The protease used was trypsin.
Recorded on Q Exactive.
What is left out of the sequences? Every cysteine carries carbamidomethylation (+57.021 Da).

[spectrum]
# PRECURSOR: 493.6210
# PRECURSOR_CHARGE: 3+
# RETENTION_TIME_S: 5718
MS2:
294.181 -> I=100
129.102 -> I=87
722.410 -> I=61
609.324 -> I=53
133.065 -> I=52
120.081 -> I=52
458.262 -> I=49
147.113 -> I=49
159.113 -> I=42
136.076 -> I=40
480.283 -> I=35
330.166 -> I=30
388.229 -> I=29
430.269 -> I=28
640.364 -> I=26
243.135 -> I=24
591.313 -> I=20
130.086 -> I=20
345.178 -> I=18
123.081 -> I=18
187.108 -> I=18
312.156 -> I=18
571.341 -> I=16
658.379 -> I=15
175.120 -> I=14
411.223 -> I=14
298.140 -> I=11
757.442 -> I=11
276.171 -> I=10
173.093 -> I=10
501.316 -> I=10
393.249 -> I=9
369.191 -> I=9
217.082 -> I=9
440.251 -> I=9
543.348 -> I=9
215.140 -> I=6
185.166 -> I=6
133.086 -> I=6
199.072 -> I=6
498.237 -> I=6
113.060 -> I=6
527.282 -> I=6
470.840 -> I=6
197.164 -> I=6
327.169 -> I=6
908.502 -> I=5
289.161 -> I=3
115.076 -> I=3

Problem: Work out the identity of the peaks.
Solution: y1 = 147.113 | y2 = 294.181 | y3 = 393.249 | y4 = 480.283 | y5 = 609.324 | y6 = 722.410 | y8 = 908.502 | b3 = 345.178 | b3^2 = 173.093 | b4 = 458.262 | b5 = 571.341 | b6 = 658.379 | b7 = 757.442 | y1-H2O = 129.102 | y1-NH3 = 130.086 | y2-H2O = 276.171 | y5-H2O = 591.313 | b3-H2O = 327.169 | b4-H2O = 440.251 | b6-H2O = 640.364 | a4 = 430.269 | a5 = 543.348 | int SV-CO = 159.113 | int SV = 187.108 | int TD-H2O = 199.072 | int LE-CO = 215.140 | int TD = 217.082 | int LE = 243.135 | int TDI-H2O = 312.156 | int TDI = 330.166 | Imm-F = 120.081

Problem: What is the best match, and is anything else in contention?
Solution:
  KTDIISVLESVFK - 99%

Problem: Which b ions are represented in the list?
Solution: b3, b4, b5, b6 and b7.